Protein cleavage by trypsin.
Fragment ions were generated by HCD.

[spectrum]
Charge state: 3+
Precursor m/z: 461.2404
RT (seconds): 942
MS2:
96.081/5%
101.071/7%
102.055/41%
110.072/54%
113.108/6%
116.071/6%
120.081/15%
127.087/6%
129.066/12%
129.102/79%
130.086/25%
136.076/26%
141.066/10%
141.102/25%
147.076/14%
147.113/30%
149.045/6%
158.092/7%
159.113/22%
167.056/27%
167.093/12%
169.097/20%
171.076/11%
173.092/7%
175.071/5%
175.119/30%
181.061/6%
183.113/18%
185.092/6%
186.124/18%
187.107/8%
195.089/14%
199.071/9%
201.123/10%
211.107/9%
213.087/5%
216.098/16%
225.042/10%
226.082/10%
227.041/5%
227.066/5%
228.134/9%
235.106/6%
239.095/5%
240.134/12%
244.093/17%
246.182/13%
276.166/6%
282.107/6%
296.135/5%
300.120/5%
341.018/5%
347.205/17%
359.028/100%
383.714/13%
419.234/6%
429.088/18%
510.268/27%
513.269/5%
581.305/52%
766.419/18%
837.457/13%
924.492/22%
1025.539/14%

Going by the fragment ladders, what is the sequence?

For the precursor at m/z 461.2404 in charge state 3+, the neutral mass is 1380.699 Da.

For the y series, read from the C-terminus and start from water plus a proton (19.018):
y1 175.119: +156.101 = R
y2 276.166: +101.047 = T
y3 347.205: +71.039 = A
y4 510.268: +163.063 = Y
y5 581.305: +71.037 = A
y6 766.419: +185.114 = K(+57.02)
y7 837.457: +71.038 = A
y8 924.492: +87.035 = S
y9 1025.539: +101.047 = T
MH+ exceeds the last y ion by 356.17, corresponding to a stretch that the mass alone does not identify

That gives [gap 356.17]TSAK(+57.02)AYATR; these steps do not settle the rest.

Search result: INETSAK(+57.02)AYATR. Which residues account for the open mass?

The gap of 356.17 is INE, calculated 356.170.
Whole peptide: calculated 1380.700 Da, measured 1380.699.

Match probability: 90%
Fragment ions:
m/z 102.055: Imm-E
m/z 136.076: Imm-Y
m/z 158.092: y1-NH3
m/z 175.119: y1
m/z 211.107: b2-NH3
m/z 228.134: b2
m/z 276.166: y2
m/z 347.205: y3
m/z 383.714: y6++
m/z 419.234: y7++
m/z 510.268: y4
m/z 513.269: y9++
m/z 581.305: y5
m/z 766.419: y6
m/z 837.457: y7
m/z 924.492: y8
m/z 1025.539: y9